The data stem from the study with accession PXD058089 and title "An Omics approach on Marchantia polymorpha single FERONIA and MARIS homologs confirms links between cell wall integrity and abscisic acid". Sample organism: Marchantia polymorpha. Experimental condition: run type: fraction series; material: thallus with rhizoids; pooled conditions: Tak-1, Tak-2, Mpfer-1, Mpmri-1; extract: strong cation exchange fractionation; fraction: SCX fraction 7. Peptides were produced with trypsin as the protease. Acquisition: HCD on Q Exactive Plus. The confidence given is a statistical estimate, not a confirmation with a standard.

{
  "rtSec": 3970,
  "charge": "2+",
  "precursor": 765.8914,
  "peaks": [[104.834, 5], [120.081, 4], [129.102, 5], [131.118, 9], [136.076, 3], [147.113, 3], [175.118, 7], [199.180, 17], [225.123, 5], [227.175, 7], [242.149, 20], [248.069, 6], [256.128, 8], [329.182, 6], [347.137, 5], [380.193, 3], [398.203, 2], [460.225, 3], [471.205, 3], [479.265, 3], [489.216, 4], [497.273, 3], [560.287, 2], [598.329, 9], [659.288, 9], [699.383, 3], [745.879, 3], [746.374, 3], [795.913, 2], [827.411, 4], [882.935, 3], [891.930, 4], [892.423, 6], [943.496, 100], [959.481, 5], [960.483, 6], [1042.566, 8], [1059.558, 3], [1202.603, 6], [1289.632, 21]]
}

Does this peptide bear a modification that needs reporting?
Yes (carbamidomethylation on C4).

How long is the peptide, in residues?
Residue count: 14.

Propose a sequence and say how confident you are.
LQSC[Carbamidomethyl]VPFTPATGPR (99%)

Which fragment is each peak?
943.50 -> y9; 1289.63 -> y12; 242.15 -> b2; 598.33 -> y6; 1042.57 -> y10; 256.13 -> int TGP; 175.12 -> y1; 248.07 -> int SC[Carbamidomethyl]; 329.18 -> b3; 347.14 -> int SC[Carbamidomethyl]V; 225.12 -> b2-NH3; 120.08 -> immonium F; 489.22 -> b4; 471.21 -> b4-H2O; 699.38 -> y7

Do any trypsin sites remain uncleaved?
Missed cleavages: none.

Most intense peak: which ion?
It is y9 at m/z 943.496: the last 9 residues (PFTPATGPR), charge 1+.

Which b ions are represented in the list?
b2, b3 and b4.